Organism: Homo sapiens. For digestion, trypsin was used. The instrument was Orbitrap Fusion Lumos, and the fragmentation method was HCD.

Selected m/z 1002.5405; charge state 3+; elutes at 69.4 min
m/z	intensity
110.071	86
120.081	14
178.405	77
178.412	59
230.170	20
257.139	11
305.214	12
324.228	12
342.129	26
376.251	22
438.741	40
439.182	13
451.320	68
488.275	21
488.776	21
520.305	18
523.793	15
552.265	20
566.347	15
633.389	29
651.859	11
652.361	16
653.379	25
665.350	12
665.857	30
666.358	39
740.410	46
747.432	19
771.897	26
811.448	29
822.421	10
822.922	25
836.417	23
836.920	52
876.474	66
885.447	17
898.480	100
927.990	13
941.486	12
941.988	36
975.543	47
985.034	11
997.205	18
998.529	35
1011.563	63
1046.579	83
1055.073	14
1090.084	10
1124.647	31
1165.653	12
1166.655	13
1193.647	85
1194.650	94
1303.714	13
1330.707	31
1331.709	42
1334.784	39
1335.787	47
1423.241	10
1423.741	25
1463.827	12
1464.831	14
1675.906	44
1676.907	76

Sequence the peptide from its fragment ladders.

Precursor neutral mass is 3004.600 Da (m/z 1002.5405, charge state 3+).

y ions: C-terminus first, starting mass water plus a proton (19.018):
y1 451.320: +432.302 = K(+304.21)
y2 566.347: +115.027 = D
y3 653.379: +87.032 = S
y4 740.410: +87.031 = S
y5 811.448: +71.038 = A
y6 898.480: +87.032 = S
y7 1011.563: +113.083 = L/I
y8 1124.647: +113.084 = L/I
y10 1334.784: +210.137 = a gap consistent with L/I + P
y11 1463.827: +129.043 = E
y13 1675.906: +212.079 = a gap consistent with D + P
Last y -> MH+ (whole peptide): 1329.70 = a stretch of undetermined residues

Start at 1.007 (a proton) and follow the b series from the N-terminus:
b1 376.251: +375.244 = A with the terminal +304.21
b3 520.305: +144.054 = a gap consistent with G + S
b4 633.389: +113.084 = L/I
b5 747.432: +114.043 = N
b6 876.474: +129.042 = E
b7 975.543: +99.069 = V
b8 1046.579: +71.036 = A
b9 1193.647: +147.068 = F
b10 1330.707: +137.060 = H

So far the sequence reads (+304.21)-A[144.054]LNEVAFH[212.079]E[210.137]LLSASSDK(+304.21), with masses in place of the unread parts. Any L could be I.

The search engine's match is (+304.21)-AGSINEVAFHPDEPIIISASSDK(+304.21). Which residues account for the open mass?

144.054 Da is GS, whose residues add up to 144.053.
212.079 Da is PD, whose residues add up to 212.080.
210.137 Da is PI, whose residues add up to 210.137.
Its calculated mass is 3004.600 Da, and the precursor gives 3004.600.

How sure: near certain, 99%
Peak labels:
110.071  immonium H
120.081  immonium F
305.214  cleaved tag
324.228  internal PII
342.129  internal PDE
376.251  b1
439.182  internal PDEP
451.320  y1
520.305  b3
552.265  internal PDEPI
566.347  y2
633.389  b4
653.379  y3
665.350  internal PDEPII
665.857  b10 2+
666.358  b10 2+ 13C
740.410  y4
747.432  b5
771.897  b12 2+
811.448  y5
836.417  b13 2+
876.474  b6
898.480  y6
941.486  b15 2+
975.543  b7
1011.563  y7
1046.579  b8
1124.647  y8
1165.653  a9
1166.655  a9 13C
1193.647  b9
1194.650  b9 13C
1330.707  b10
1331.709  b10 13C
1334.784  y10
1335.787  y10 13C
1463.827  y11
1464.831  y11 13C
1675.906  y13
1676.907  y13 13C